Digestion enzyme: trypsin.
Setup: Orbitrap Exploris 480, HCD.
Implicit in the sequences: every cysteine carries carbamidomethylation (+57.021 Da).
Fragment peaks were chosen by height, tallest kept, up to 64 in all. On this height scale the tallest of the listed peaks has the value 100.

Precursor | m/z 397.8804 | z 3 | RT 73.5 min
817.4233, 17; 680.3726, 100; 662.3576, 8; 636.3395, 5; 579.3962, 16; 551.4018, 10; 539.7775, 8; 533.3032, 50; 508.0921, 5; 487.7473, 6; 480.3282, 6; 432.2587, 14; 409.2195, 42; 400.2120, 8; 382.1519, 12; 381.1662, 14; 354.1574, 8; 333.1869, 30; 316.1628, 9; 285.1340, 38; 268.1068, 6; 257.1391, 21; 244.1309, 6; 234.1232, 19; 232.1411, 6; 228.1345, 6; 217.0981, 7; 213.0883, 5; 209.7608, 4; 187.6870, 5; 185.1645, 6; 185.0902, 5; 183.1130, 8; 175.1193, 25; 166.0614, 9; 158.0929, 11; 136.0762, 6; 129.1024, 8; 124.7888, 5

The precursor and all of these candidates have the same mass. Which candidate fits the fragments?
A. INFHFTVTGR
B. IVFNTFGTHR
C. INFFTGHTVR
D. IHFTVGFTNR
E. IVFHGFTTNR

Option A. Matched b and y ions per candidate: 10 for A, 2 for B, 5 for C, 2 for D and 2 for E.

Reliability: near certain
Peak identities: y1+ at 175.12, y2+ at 232.14, y3+ at 333.19, y4+ at 432.26, y5+ at 533.30, y6+ at 680.37, y7+ at 817.42, y7++ at 409.22, y9++ at 539.78, b2+ at 228.13, y1-NH3+ at 158.09, y3-NH3+ at 316.16, y6-H2O+ at 662.36, y7-H2O++ at 400.21, int. FH-CO at 257.14, int. FH at 285.13